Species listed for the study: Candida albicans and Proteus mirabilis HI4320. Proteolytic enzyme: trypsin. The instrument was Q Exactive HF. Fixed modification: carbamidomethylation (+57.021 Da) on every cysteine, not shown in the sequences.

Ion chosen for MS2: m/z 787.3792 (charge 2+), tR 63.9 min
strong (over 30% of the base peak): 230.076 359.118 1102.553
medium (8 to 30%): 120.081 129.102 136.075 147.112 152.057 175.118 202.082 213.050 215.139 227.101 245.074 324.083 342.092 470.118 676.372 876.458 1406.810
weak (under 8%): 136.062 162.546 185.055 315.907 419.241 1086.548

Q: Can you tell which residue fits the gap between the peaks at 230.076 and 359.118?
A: The spacing comes out at 129.042. That corresponds to glutamate (E), residue mass 129.043.

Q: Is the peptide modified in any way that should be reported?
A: No reportable modification.

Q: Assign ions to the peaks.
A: [(175.118, "y1"), (419.241, "y3"), (676.372, "y5"), (876.458, "y7"), (1102.553, "y9"), (230.076, "b2"), (359.118, "b3"), (213.050, "b2-NH3"), (342.092, "b3-NH3"), (202.082, "a2"), (227.101, "int(PE)"), (245.074, "int(DE)")]

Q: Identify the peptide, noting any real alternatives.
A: NDEIPEEAKEIMR
How sure: 0.99

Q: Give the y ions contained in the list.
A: y1, y3, y5, y7 and y9.

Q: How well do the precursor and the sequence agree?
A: Theoretical m/z = 787.3800, thus error = -1.0 ppm.

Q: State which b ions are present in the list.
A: b2 and b3.